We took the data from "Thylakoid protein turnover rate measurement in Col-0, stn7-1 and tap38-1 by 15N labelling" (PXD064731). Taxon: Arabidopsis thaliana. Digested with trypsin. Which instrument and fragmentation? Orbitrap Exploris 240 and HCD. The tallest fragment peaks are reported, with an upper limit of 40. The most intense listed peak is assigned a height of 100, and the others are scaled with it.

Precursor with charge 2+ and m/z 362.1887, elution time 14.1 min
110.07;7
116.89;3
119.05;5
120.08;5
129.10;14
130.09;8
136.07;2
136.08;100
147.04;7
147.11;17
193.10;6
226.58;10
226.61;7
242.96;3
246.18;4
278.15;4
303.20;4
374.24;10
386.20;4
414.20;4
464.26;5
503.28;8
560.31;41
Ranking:
1. YGEAGVK (0.99)
Calculated mass: 722.3599 Da
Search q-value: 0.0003
Ions assigned: {"y(1)": 147.11, "y(2)": 246.18, "y(3)": 303.20, "y(4)": 374.24, "y(5)": 503.28, "y(6)": 560.31, "y(1)-H2O": 129.10, "y(1)-NH3": 130.09, "a(2)": 193.10, "Y immonium": 136.08}